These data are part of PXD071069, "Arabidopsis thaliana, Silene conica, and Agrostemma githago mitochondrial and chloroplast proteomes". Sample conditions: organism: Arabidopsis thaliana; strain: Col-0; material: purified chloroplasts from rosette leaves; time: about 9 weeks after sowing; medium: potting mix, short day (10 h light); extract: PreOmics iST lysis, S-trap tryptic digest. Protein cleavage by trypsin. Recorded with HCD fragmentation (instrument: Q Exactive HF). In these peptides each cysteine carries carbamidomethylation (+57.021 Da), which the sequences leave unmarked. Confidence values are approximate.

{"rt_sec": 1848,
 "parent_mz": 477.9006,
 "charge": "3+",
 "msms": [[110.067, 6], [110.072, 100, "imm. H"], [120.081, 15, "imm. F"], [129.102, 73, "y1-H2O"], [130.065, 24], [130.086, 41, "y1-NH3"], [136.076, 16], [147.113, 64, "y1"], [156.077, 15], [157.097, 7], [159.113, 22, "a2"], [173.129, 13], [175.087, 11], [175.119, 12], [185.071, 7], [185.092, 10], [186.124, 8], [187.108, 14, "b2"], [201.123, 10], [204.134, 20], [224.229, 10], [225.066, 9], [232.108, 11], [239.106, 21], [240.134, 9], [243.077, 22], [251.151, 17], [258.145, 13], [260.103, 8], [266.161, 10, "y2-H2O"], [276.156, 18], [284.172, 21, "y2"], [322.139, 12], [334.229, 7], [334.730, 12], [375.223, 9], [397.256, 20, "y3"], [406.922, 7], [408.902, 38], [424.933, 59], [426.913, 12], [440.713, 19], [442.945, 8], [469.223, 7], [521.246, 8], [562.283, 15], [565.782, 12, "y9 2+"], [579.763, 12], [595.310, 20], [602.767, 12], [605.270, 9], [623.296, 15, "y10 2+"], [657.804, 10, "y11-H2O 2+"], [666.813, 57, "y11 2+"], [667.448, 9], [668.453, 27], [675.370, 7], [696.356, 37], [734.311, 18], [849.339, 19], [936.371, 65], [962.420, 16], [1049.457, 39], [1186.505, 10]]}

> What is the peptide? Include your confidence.
VSDEGRFEDLHK (firm)